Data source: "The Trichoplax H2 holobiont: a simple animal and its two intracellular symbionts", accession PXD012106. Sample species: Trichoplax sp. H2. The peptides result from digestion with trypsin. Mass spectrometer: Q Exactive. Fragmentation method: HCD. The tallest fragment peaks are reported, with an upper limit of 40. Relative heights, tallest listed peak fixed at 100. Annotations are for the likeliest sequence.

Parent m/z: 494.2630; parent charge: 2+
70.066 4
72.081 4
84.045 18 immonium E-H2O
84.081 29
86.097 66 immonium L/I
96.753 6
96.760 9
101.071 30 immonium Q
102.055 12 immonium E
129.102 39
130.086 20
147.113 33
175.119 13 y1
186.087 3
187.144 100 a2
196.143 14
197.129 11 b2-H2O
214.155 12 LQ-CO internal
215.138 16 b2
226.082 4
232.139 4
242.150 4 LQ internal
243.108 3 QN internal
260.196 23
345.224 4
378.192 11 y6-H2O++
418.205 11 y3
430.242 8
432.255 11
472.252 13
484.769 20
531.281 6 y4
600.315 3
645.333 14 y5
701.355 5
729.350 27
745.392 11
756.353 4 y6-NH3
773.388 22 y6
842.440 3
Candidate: TLQNINER (confidence 99%)
Modified residues: none; Theoretical neutral mass: 986.5145 Da; Matched intensity: 54%; Cleavages seen: 5 of 7; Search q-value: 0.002; From protein: Spectrin beta chain (TRIADDRAFT_33212, B3SCB9); Protein positions: 1540-1547; Order taken from the database: T1-L2, N6-E7